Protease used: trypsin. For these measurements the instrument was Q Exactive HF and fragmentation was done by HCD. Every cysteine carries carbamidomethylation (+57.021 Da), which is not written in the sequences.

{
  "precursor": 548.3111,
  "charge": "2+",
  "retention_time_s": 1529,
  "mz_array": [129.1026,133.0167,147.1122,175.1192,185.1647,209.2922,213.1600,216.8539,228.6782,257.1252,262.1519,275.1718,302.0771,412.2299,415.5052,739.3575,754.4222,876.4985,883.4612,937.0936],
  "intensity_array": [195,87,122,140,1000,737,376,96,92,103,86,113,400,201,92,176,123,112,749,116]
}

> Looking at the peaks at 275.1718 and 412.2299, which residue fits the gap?
Between the peaks lies a gap of 137.0581, matching histidine (H), for which the residue mass is 137.0589.

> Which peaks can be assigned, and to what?
129.1026 y(1)-H2O, 147.1122 y(1), 185.1647 a(2), 213.1600 b(2), 275.1718 y(2), 412.2299 y(3), 754.4222 y(6), 883.4612 y(7)

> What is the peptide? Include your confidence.
VIEQTIHQK (99%)

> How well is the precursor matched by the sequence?
The calculated m/z equals 548.3115; accordingly, the error equals -0.7 ppm.

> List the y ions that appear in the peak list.
y1, y2, y3, y6 and y7.

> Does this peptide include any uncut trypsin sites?
It has none.